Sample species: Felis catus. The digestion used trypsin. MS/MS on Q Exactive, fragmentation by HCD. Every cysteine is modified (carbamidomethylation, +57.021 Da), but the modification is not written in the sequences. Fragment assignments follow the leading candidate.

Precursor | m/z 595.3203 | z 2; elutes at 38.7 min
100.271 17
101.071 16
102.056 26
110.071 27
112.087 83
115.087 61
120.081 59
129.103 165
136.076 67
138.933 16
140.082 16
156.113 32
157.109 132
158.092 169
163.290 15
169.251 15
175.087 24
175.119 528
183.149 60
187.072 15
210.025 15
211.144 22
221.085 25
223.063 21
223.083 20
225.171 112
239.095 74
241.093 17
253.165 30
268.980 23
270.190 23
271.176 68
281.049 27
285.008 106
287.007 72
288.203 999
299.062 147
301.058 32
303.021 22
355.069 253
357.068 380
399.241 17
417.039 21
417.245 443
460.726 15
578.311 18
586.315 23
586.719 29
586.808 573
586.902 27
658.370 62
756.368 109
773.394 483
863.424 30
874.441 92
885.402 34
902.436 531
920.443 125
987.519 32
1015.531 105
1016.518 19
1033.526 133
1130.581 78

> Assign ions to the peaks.
175.119 = y1; 288.203 = y2; 417.245 = y3; 863.424 = y7; 920.443 = y8; 460.726 = y8++; 1033.526 = y9; 270.190 = b2; 658.370 = b6; 773.394 = b7; 902.436 = b8; 1015.531 = b9; 157.109 = y1-H2O; 158.092 = y1-NH3; 271.176 = y2-NH3; 253.165 = b2-NH3; 756.368 = b7-NH3; 885.402 = b8-NH3; 874.441 = a8; 987.519 = a9; 586.315 = precursor-H2O++; 586.808 = precursor-NH3++; 187.072 = int AD; 102.056 = imm(E); 112.087 = imm(R-NH3); 136.076 = imm(Y)

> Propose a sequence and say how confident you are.
RLGPYADELR
Certainty: 99%

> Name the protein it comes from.
Apolipoprotein A-IV (APOA4, M3W955), residues 134 to 143.

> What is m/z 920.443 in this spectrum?
m/z 920.443 is y8: the last 8 residues (GPYADELR), charge 1+.